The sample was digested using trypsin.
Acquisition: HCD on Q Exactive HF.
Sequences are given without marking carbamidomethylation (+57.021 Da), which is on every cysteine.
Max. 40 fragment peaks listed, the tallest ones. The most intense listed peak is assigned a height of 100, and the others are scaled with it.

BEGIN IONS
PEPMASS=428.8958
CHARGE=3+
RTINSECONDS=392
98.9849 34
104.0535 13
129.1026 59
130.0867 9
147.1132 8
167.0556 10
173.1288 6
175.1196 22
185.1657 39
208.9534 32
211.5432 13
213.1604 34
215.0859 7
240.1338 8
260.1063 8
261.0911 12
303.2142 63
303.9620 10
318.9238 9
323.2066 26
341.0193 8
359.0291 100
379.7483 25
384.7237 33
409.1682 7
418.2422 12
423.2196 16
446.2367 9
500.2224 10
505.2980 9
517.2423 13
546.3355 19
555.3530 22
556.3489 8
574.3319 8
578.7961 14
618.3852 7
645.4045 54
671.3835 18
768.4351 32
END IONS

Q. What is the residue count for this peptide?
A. 12 residues.

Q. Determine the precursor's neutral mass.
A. Mass (neutral) 1283.666 Da, computed as (m/z − 1.00728) × 3.

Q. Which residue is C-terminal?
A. K (lysine).

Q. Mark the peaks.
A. 104.0535 = imm M, 129.1026 = y1-H2O, 130.0867 = y1-NH3, 147.1132 = y1, 240.1338 = b3-NH3, 260.1063 = internal GAM, 323.2066 = internal PPK, 384.7237 = y7 2+, 423.2196 = precursor-NH3 3+, 446.2367 = y4, 500.2224 = b5-NH3, 517.2423 = b5, 574.3319 = y5, 578.7961 = y11 2+, 671.3835 = y6, 768.4351 = y7

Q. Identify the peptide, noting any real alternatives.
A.
* KGAMEPPKGNQK: confident
Probably co-isolated: VLVKDKR, 2+, precursor 429.28. Ions: 175.1196 = y1, 213.1604 = b2, 303.2142 = y2, 418.2422 = y3, 546.3355 = y4, 555.3530 = b5, 645.4045 = y5